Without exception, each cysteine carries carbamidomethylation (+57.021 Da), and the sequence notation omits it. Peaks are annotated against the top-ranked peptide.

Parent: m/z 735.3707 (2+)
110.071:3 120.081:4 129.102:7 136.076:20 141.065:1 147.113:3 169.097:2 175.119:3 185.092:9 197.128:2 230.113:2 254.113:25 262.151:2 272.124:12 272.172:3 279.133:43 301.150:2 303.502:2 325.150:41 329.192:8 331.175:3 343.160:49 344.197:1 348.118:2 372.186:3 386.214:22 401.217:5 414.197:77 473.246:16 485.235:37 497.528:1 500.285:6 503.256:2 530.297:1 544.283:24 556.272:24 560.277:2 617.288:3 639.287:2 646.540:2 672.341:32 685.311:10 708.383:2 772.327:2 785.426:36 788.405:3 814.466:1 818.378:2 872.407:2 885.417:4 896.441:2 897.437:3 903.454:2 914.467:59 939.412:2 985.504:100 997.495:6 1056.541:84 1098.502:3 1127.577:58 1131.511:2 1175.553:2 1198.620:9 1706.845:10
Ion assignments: y1 (175.119), b2 (185.092), internal ASA (230.113), b3-H2O (254.113), b3 (272.124), y2 (272.172), internal ASAA (301.150), b4-H2O (325.150), y3 (329.192), b4 (343.160), y4 (386.214), b5 (414.197), y5 (473.246), b6 (485.235), y6 (544.283), b7 (556.272), y7 (672.341), b8 (685.311), y8 (785.426), y9-NH3 (897.437), y9 (914.467), y10 (985.504), b11 (997.495), y11 (1056.541), y12 (1127.577), y13 (1198.620)
Candidate sequences:
- [Acetyl]-AASAAAAELQASGGPR [99%]
Mods: acetylation on the N-terminus | Molecular formula: C60H100N20O23 | Calculated mass: 1468.7270 Da | Share of listed intensity explained: 82% | Bond coverage: 14 of 15 | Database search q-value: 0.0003 | Precursor neutral mass: 1468.727 Da | Order not shown by the fragments: A1-A2

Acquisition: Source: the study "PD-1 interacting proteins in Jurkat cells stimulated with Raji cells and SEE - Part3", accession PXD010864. The sample was taken from Homo sapiens. Affinity purification-mass spectrometry of Twin-Strep-tagged PD-1 expressed in Jurkat T cells to define the PD-1 interactome after contact with Raji B cells, with or without PD-L1 and the superantigen SEE. Cells were lysed before or 2 and 5 min after contact, with untagged PD-1 Jurkat cells as specificity controls, in three biological replicates. The runs here are peak lists from data-dependent runs used for spectral library building. Experimental condition: strain: Jurkat T cells with Raji B cells; material: cell lysate; extract: Strep-Tactin affinity purification of PD-1 complexes. Peptides were generated by digestion with trypsin. Measurements were performed with Orbitrap Fusion Lumos as the instrument. Where isotope peaks gave a fragment's charge, it was converted to its singly charged m/z.